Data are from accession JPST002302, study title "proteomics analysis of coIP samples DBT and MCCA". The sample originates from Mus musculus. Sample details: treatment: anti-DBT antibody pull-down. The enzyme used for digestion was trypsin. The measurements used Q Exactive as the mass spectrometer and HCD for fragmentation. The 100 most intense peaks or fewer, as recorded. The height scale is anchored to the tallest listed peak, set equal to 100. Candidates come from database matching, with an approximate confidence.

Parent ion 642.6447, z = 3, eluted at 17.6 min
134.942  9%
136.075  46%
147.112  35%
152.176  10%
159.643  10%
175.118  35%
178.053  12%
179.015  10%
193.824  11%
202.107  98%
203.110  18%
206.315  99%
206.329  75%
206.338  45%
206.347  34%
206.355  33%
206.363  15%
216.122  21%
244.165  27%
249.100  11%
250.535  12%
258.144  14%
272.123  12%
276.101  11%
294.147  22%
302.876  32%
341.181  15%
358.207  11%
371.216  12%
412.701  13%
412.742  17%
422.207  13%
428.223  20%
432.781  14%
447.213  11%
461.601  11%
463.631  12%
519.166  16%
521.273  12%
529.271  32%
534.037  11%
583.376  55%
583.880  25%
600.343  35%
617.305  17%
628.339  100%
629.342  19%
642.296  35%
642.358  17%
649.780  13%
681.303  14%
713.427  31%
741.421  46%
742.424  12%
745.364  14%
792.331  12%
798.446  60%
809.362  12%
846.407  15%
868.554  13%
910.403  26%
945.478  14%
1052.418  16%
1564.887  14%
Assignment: RVGDTVLGM[+15.9949]ATQC[+57.0215]VQM[+15.9949]K
Reliability: firm, 99%
Mods: oxidation on M9, carbamidomethylation on C13 and oxidation on M16
Theoretical neutral mass: 1924.9169 Da
Matched intensity: 38%
Cleavages seen: 13 of 16
From protein: Protein argonaute-2 (Ago2, Q8CJG0)
Position in protein: 535-551
Residues the ladder does not order: R1-D4
Fragment assignments: [(147.112, "y1+ +K"), (294.147, "y2+ +M[+15.9949]"), (422.207, "y3+ +Q"), (521.273, "y4+ +V"), (681.303, "y5+ +C[+57.0215]"), (809.362, "y6+ +Q"), (910.403, "y7+ +T"), (428.223, "b4+"), (529.271, "b5+ +T"), (628.339, "b6+ +V"), (741.421, "b7+ +L"), (371.216, "b7++"), (798.446, "b8+ +G"), (945.478, "b9+ +M[+15.9949]"), (358.207, "y3-CH4SO+"), (617.305, "y5-CH4SO+"), (745.364, "y6-CH4SO+"), (792.331, "y6-NH3+"), (846.407, "y7-CH4SO+"), (600.343, "a6+"), (713.427, "a7+"), (272.123, "internal-VGD"), (276.101, "internal-GM[+15.9949]A"), (629.342, "b6+ iso1"), (742.424, "b7+ iso1")]